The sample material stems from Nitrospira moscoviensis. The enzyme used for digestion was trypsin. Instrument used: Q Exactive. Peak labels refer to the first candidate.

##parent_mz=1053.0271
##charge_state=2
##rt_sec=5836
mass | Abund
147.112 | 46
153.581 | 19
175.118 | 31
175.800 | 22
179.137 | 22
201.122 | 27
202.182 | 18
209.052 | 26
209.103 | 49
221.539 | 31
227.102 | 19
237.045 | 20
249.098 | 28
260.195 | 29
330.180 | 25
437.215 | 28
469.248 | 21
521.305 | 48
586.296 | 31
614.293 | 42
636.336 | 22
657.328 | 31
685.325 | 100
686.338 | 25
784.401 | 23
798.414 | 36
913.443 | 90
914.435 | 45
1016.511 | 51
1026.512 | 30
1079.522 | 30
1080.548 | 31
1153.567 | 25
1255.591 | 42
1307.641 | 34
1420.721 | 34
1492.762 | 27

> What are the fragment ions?
y1+ (147.112); b2+ (201.122); internal-HA (209.103); y2+ (260.195); b3-H2O+ (330.180); y4+ (521.305); a5+ (586.296); b5+ (614.293); y5+ (636.336); a6+ (657.328); b6+ (685.325); b7+ (798.414); b8+ (913.443); b17-H2O++ (914.435); b9+ (1026.512); y10+ (1079.522); b12+ (1255.591); y12+ (1307.641); y13+ (1420.721)

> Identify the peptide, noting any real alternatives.
LSFEHALDIGGDLTDNFIK, probability 0.99

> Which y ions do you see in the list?
y1, y2, y4, y5, y10, y12 and y13.

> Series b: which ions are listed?
b2, b5, b6, b7, b8, b9 and b12.

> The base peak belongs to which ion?
m/z 685.325: b6+, the first 6 residues (LSFEHA), charge 1+.

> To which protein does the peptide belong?
ATP synthase gamma chain (atpG, A0A0K2G6Y5), residues 144 to 162.